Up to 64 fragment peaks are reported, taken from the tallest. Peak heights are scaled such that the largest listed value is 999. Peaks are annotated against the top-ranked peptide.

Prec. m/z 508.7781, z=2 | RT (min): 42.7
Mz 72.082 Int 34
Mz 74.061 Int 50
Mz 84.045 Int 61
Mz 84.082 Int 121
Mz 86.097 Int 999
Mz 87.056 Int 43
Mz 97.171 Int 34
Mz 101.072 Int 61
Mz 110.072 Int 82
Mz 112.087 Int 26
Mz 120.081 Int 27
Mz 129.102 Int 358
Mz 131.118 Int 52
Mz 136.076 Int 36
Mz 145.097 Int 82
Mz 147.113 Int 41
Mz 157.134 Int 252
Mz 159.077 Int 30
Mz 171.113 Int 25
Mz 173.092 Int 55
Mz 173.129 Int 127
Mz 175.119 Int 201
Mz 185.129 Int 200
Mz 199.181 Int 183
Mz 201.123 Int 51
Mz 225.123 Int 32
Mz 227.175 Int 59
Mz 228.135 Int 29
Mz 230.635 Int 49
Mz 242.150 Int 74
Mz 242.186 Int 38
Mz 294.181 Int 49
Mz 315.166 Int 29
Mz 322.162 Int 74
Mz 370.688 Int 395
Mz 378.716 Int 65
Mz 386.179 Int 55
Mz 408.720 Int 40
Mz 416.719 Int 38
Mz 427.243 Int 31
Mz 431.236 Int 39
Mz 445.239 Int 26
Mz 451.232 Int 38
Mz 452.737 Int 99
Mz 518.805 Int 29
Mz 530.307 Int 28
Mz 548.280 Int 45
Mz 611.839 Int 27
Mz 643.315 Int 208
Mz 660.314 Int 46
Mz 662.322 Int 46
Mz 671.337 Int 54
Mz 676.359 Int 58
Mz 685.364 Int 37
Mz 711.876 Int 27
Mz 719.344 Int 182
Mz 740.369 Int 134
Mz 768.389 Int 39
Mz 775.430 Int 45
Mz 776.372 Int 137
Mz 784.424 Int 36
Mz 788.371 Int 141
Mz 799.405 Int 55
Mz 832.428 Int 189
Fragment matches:
m/z 175.12: y1
m/z 548.28: y5
m/z 662.32: y6
m/z 719.34: y7
m/z 832.43: y8
m/z 416.72: y8(2+)
m/z 185.13: b2
m/z 157.13: a2
m/z 84.05: imm Q-17
m/z 86.10: imm L/I
m/z 87.06: imm N
m/z 101.07: imm Q
m/z 112.09: imm R-17
Ranking: {"AILGNSASQR": "99%"}
PTMs: none; Formula: C41H73N15O15; Calculated monoisotopic mass: 1015.5411 Da; Mass error: +0.6 ppm; Explained intensity: 39%; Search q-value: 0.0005; Measured neutral mass: 1015.542 Da

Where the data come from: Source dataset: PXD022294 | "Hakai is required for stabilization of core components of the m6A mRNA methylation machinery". The sample was sourced from Drosophila melanogaster. Sample details: strain: S2R+; material: cells; genotype: control knockdown (lacZ dsRNA). enzyme=trypsin. Fragmentation was carried out by HCD, with Q Exactive Plus as the instrument.